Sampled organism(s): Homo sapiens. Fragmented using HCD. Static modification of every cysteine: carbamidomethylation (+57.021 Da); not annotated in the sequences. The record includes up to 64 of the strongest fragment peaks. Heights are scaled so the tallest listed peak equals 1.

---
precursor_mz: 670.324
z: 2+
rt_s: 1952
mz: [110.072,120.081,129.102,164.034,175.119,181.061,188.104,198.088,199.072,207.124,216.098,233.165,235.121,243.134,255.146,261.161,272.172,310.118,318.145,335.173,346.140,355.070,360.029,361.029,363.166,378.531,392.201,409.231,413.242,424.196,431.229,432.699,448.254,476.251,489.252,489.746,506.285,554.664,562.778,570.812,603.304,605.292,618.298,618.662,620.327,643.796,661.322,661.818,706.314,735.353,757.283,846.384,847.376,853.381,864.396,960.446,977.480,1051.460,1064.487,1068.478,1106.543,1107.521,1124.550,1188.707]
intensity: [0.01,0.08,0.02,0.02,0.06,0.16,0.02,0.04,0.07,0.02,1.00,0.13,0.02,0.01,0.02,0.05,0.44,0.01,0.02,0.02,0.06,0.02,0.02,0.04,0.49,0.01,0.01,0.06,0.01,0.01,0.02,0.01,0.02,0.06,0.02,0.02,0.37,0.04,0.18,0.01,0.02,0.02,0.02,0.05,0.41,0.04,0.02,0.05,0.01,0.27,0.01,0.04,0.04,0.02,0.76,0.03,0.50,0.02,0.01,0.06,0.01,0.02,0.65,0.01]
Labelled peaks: [(175.119, "y1 +R"), (272.172, "y2 +P"), (409.231, "y3 +H"), (506.285, "y4 +P"), (620.327, "y5 +N"), (735.353, "y6 +D"), (864.396, "y7 +E"), (432.699, "y7++"), (977.480, "y8 +I"), (1124.550, "y9 +F"), (562.778, "y9++"), (216.098, "b2 +SQ"), (363.166, "b3 +F"), (476.251, "b4 +I"), (605.292, "b5 +E"), (1068.478, "b9"), (255.146, "y2-NH3"), (392.201, "y3-NH3"), (603.304, "y5-NH3"), (846.384, "y7-H2O"), (847.376, "y7-NH3"), (960.446, "y8-NH3"), (1106.543, "y9-H2O"), (1107.521, "y9-NH3"), (618.298, "y10-NH3++"), (198.088, "b2-H2O"), (199.072, "b2-NH3"), (346.140, "b3-NH3"), (188.104, "a2"), (335.173, "a3"), (448.254, "a4"), (661.322, "prec-H2O++"), (207.124, "internal PH-CO"), (233.165, "internal FI-CO"), (235.121, "internal PH"), (243.134, "internal IE"), (261.161, "internal FI"), (110.072, "imm H"), (120.081, "imm F")]
Likeliest peptide: SQFIEDNPHPR
Match probability: 0.99
Theoretical neutral mass: 1338.6317 Da | Protein match: WD repeat-containing protein 35 (WDR35, Q9P2L0) | Position in protein: 687-697 | Protein's organism: Homo sapiens | Neutral mass: 1338.633 Da | Residues whose order the peaks leave open: S1-Q2